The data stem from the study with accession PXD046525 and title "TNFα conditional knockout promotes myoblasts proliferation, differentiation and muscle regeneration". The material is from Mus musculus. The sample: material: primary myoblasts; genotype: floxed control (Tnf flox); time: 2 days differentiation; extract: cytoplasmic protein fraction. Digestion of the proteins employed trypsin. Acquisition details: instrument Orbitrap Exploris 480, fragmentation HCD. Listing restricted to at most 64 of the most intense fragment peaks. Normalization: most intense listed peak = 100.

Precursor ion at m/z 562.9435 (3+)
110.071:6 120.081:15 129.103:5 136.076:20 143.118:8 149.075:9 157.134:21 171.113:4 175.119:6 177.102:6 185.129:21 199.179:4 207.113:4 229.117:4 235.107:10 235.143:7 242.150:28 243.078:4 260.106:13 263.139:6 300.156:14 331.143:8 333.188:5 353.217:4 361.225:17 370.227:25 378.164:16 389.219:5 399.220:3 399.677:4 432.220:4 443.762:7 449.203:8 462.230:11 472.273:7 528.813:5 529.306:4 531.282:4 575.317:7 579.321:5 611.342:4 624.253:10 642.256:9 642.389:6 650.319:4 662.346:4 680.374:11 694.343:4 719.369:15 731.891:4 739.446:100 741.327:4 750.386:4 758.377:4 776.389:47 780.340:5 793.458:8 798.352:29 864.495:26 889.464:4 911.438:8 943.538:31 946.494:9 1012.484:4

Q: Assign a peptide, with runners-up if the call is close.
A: HSSWGSVGLGGSLEASR (prob. 0.99)

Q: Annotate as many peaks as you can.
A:
776.39 → y8+
798.35 → b8+
719.37 → y7+
462.23 → y4+
624.25 → b6-H2O+
642.26 → b6+
946.49 → y10+
911.44 → b9+
575.32 → y5+
175.12 → y1+
110.07 → Imm-H
333.19 → y3+
780.34 → b8-H2O+
662.35 → y6+
889.46 → y9+
758.38 → y8-H2O+
399.68 → b8++
741.33 → b7+
Probable co-eluting peptide: MQALTYLQR (2+, m/z 562.30): b2+ 260.11, b3+ 331.14, y4+ 579.32, y5+ 680.37, y6+ 793.46, y7+ 864.50